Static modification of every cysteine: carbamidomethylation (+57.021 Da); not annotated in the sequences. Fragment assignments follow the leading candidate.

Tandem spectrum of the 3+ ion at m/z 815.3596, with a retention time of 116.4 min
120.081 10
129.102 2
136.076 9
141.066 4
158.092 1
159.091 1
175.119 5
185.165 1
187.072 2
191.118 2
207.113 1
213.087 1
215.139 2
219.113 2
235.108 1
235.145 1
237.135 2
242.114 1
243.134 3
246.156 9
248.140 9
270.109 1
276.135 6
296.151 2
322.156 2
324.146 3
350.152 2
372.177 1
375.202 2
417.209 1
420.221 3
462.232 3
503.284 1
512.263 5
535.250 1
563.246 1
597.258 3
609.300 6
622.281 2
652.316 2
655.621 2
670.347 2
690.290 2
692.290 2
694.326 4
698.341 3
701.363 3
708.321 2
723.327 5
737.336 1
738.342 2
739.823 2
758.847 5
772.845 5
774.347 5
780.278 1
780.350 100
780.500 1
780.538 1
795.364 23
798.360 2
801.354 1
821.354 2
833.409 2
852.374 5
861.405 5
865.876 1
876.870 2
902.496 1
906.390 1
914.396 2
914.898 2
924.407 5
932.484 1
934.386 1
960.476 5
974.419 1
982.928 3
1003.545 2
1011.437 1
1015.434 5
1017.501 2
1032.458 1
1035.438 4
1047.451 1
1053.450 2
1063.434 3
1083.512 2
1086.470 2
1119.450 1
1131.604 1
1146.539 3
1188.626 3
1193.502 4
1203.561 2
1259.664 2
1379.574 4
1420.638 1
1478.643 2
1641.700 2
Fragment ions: 175.12 y1; 420.22 y4; 535.25 y5; 622.28 y6; 723.33 y7; 852.37 y8; 1015.43 y9; 1086.47 y10; 876.87 y16(2+); 563.25 b5; 692.29 b6; 158.09 y1-NH3; 235.11 a2; 120.08 F immonium; 136.08 Y immonium
Possible identities: {"FDSNVEPDGYSFAYETSDGTSR": "probable"}
PTMs: none
Formula: C105H146N26O42
Theoretical neutral mass: 2443.0088 Da
Precursor mass error: +19.7 ppm
Share of listed intensity explained: 14%
Bond coverage: 10 of 21
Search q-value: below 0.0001
Protein: Putative cuticle protein (BmorCPR23, C0H6L4)
Position in protein: 31-52
Protein's organism: Bombyx mori
Measured neutral mass: 2443.057 Da
Stretches of unproven order: F1-V5, P7-F12, G19-S21
Likely co-fragmented peptide: LEEAGGATSAQIELNK/2 at m/z 815.93, with 243.13 b2; 372.18 b3; 503.28 y4; 902.50 y8; 1003.55 y9; 1131.60 y11; 1188.63 y12; 1259.66 y13

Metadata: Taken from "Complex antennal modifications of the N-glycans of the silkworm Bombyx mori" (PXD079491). Derived from Bombyx mori. Recorded for this sample: extract: HILIC glycopeptide enrichment, trypsin in-solution digest. Cleaved with trypsin. Fragmentation was carried out by HCD, with Q Exactive HF as the instrument.